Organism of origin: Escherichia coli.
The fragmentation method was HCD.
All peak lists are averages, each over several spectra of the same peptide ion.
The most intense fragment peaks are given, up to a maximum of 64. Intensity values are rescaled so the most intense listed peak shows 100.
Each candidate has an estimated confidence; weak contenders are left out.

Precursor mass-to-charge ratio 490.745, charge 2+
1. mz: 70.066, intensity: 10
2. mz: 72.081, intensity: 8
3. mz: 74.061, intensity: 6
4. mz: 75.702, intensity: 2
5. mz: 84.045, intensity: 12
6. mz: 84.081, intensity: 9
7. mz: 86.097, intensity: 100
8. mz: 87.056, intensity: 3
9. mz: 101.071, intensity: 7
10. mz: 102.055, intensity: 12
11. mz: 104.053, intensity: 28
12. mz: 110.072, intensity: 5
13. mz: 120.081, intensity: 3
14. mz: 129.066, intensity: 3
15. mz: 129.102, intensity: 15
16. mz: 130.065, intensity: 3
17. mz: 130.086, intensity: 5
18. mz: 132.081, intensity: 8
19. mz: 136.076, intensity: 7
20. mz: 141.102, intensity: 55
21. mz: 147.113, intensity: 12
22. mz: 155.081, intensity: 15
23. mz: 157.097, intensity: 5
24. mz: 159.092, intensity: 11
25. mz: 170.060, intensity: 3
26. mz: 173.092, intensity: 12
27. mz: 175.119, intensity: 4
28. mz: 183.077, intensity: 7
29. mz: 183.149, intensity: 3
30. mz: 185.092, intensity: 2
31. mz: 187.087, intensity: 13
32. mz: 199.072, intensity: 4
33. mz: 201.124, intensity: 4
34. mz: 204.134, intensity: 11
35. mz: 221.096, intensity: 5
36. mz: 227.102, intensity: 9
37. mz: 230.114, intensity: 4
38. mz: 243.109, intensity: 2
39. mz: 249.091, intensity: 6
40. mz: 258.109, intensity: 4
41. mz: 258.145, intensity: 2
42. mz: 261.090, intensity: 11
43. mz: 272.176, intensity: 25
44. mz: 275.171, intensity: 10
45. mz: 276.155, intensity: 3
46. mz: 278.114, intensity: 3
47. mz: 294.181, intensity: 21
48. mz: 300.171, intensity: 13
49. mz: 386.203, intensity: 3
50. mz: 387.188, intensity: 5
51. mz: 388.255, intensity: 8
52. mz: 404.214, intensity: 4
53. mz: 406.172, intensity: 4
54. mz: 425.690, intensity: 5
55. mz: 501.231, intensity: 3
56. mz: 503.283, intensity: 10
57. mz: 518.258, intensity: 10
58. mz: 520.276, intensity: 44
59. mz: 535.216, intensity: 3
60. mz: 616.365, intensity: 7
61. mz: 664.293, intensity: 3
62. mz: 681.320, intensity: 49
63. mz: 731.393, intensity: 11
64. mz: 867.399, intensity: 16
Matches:
1) LWYNQEK (confident, 99%)
Modified residues: none
Chemical formula: C46H65N11O13
Bond coverage: 6 of 6
From protein: UPF0434 protein YcaR (ycaR, P0AAZ7)
Protein positions: 18-24
Species: Escherichia coli
Order not shown by the fragments: none
Marked peaks: imm(E-H2O) = 84.05, imm(K-NH3) = 84.08, imm(L/I) = 86.10, imm(N) = 87.06, imm(Q) = 101.07, imm(E) = 102.06, y1-H2O = 129.10, y1-NH3 = 130.09, imm(Y) = 136.08, y1 = 147.11, imm(W) = 159.09, y2-H2O = 258.15, a2 = 272.18, y2 = 276.16, b2 = 300.17, y3-H2O = 386.20, y3-NH3 = 387.19, y3 = 404.21, internal YNQ = 406.17, y6-NH3++ = 425.69, y4-NH3 = 501.23, y4 = 518.26, internal YNQE = 535.22, y5-NH3 = 664.29, y5 = 681.32, y6 = 867.40